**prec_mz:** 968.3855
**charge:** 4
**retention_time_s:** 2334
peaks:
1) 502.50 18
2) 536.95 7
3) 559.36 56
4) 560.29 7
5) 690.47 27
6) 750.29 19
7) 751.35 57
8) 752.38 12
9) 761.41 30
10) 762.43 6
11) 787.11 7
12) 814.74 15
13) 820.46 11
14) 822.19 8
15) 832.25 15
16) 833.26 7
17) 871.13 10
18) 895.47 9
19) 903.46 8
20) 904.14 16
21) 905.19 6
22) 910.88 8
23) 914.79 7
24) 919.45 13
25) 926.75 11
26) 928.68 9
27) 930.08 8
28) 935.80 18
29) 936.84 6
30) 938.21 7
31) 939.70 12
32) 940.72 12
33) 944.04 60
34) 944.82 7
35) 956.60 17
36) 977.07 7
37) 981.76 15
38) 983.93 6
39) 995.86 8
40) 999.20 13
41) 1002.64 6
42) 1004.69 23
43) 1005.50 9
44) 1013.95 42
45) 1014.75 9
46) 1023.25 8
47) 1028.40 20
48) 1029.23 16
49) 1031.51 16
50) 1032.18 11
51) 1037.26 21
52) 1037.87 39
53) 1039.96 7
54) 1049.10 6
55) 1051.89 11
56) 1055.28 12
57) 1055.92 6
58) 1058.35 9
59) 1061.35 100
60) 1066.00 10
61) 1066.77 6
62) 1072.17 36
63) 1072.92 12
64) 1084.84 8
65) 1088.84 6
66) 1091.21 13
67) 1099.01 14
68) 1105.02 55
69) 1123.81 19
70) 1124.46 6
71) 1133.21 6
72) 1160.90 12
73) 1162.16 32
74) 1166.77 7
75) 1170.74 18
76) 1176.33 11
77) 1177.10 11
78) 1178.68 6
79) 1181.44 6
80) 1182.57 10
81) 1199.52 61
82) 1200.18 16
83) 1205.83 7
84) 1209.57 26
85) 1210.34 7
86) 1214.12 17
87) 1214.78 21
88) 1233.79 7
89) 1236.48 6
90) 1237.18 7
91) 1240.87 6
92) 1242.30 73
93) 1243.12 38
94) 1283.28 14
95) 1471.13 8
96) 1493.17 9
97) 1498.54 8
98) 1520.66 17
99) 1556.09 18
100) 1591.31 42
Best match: MVIEEVENS(+79.97)GDEGGKGSADEREDGGS(+79.97)DEAAMGNIQK, probability 0.55 or MVIEEVENS(+79.97)GDEGGKGS(+79.97)ADEREDGGSDEAAMGNIQK, probability 0.35 or MVIEEVENSGDEGGKGS(+79.97)ADEREDGGS(+79.97)DEAAMGNIQK, probability 0.05
Protein's organism: Mus musculus
Precursor neutral mass: 3869.513 Da
Peaks accounted for for the leading candidate:
| m/z | ion |
|---|---|
| 502.50 | y4 |
| 559.36 | y5 |
| 560.29 | y5 M+1 |
| 690.47 | y6 |
| 761.41 | y7 |
| 762.43 | y7 M+1 |
| 820.46 | y24 3+ |
| 832.25 | y8 |
| 833.26 | y8 M+1 |
| 935.80 | b18 2+ |
| 938.21 | b27-H3PO4 3+ |
| 944.04 | precursor-H3PO4 4+ |
| 983.93 | b19-H2O 2+ |
| 1013.95 | b28 3+ |
| 1031.51 | y20-H3PO4 2+ or b29-H2O 3+ |
| 1037.26 | y19 2+ |
| 1037.87 | b29 3+ |
| 1061.35 | b30 3+ |
| 1105.02 | b31 3+ |
| 1162.16 | b33 3+ |
| 1200.18 | b22 2+ |
| 1237.18 | b24-H3PO4 2+ |
| 1242.30 | b35 3+ |
| 1471.13 | b28-H3PO4 2+ |
| 1591.31 | b30 2+ |

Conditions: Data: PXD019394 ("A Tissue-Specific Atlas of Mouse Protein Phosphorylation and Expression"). The sample originates from Mus musculus. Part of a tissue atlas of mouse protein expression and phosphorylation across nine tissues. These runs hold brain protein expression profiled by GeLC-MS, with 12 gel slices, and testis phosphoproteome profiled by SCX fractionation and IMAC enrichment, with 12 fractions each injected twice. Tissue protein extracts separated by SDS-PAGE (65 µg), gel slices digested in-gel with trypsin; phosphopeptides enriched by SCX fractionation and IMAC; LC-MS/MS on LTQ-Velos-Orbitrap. Recorded for this sample: run type: fraction series; material: testis; extract: phosphopeptides, SCX-IMAC enrichment; fraction: 8. The protease used was trypsin. Fragment ions were generated by CID. Low-resolution MS/MS; allow 0.5 m/z on fragment masses.